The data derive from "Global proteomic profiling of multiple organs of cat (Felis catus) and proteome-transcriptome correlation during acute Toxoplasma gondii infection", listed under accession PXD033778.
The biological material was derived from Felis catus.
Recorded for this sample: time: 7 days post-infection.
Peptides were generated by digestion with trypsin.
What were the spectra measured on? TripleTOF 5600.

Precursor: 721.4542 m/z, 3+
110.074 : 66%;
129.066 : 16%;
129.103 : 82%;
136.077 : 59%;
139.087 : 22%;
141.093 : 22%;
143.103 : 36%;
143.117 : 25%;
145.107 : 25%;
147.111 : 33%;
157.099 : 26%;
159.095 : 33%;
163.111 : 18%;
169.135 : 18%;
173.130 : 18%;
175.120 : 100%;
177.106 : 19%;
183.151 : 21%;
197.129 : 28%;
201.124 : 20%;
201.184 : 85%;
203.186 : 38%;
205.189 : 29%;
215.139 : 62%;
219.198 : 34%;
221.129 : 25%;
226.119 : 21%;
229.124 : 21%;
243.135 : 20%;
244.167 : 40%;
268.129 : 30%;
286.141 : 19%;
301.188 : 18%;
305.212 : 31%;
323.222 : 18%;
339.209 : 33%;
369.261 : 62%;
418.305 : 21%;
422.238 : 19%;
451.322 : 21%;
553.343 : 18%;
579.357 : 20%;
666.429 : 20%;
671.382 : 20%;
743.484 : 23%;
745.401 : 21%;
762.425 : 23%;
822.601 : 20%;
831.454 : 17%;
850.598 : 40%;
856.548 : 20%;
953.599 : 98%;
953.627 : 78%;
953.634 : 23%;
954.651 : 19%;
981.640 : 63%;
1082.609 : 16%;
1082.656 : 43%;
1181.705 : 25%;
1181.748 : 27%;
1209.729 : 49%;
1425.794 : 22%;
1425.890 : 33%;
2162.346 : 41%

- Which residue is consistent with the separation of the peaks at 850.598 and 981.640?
  The spacing comes out at 131.042. That corresponds to methionine (M), residue mass 131.040.

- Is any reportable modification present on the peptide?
  Affirmative: an iTRAQ 8-plex tag on the N-terminus and an iTRAQ 8-plex tag on K1.

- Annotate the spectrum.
  175.120 (y(1) +R), 743.484 (y(6)), 856.548 (y(7) +L), 953.627 (y(8) +P), 1082.656 (y(9) +E), 1181.705 (y(10) +V), 369.261 (b(1)²⁺ +[iTRAQ8plex]-K[iTRAQ8plex]), 850.598 (b(2) +L), 981.640 (b(3) +M), 1209.729 (b(5) +VE), 822.601 (a(2)), 953.634 (a(3)), 1181.748 (a(5)), 2162.346 (p), 305.212 (cleaved tag)

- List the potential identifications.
  [iTRAQ8plex]-K[iTRAQ8plex]LMVEPLQTILIR, 99%

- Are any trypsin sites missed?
  Missed cleavages: 1; C-terminal to K1.